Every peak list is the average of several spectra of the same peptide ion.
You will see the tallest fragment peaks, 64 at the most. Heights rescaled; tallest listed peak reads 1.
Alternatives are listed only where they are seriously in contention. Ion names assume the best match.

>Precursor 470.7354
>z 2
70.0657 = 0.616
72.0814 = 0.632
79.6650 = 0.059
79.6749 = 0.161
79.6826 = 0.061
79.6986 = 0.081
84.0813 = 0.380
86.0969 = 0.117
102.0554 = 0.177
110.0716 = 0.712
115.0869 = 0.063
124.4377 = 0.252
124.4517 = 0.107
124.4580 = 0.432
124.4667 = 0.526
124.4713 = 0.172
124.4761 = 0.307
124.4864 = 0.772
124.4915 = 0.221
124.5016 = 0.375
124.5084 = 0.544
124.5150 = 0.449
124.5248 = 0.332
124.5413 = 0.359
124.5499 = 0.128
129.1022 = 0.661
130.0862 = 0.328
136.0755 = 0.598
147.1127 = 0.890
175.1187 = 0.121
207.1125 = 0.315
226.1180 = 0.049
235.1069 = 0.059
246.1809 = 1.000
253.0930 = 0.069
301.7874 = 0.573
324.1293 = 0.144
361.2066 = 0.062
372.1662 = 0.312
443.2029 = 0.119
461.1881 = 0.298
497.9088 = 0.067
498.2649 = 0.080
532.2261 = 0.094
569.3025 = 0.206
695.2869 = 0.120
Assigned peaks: 147.11 [y1 +K] | 246.18 [y2 +V] | 361.21 [y3 +D] | 498.26 [y4 +H] | 569.30 [y5 +A] | 235.11 [b2 +YA] | 372.17 [b3 +H] | 443.20 [b4 +A] | 695.29 [b6 +HD] | 129.10 [y1-H2O] | 130.09 [y1-NH3] | 207.11 [a2] | 324.13 [AHD internal] | 461.19 [HAHD internal] | 72.08 [imm V] | 84.08 [imm K-NH3] | 110.07 [imm H] | 136.08 [imm Y]
Proposed peptides:
1. YAHAHDVK, confident, 99%
Mods: none; Monoisotopic mass: 939.4563 Da; Matched intensity: 49%; Source protein: 3-dehydroquinate dehydratase (aroD, P05194); Position in protein: 130-137; Organism: Escherichia coli

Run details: The sample material stems from Escherichia coli. Ions fragmented via HCD.